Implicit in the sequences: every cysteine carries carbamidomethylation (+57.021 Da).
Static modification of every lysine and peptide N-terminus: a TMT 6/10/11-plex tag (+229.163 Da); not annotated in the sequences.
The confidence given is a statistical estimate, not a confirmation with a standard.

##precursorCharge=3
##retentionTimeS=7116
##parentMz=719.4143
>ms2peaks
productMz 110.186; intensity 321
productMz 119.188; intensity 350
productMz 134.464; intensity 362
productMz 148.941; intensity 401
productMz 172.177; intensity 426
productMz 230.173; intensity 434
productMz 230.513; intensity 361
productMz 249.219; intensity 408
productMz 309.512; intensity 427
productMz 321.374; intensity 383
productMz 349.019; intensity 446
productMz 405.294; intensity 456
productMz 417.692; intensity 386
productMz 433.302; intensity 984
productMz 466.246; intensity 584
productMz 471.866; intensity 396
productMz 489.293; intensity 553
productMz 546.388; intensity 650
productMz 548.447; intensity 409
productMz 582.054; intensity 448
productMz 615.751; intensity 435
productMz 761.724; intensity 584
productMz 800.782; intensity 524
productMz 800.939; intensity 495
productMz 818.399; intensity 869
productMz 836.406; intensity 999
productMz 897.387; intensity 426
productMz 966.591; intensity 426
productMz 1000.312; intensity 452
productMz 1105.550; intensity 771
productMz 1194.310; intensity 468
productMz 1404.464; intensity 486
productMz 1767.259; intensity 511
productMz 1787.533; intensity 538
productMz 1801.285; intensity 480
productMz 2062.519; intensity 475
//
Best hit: STAMDTLSSLVFQLGK [90%]
Molecular formula: C90[13C]8H164N20[15N]2O29S
Explained intensity: 27%
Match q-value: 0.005
Neutral mass: 2155.221 Da
Labelled peaks:
836.406 → b(6)
433.302 → y(2)
818.399 → b(6)-H2O
1105.550 → b(9)-H2O
546.388 → y(3)
489.293 → b(3)

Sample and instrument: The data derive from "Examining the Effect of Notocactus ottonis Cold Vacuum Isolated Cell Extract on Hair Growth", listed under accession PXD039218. Experimental condition: organism: Mus musculus; material: skin; treatment: vehicle (propylene glycol, ethanol, water); time: 1 week; fraction: 4. Protease: trypsin. The fragmentation method was HCD, and the measurements were made on Q Exactive.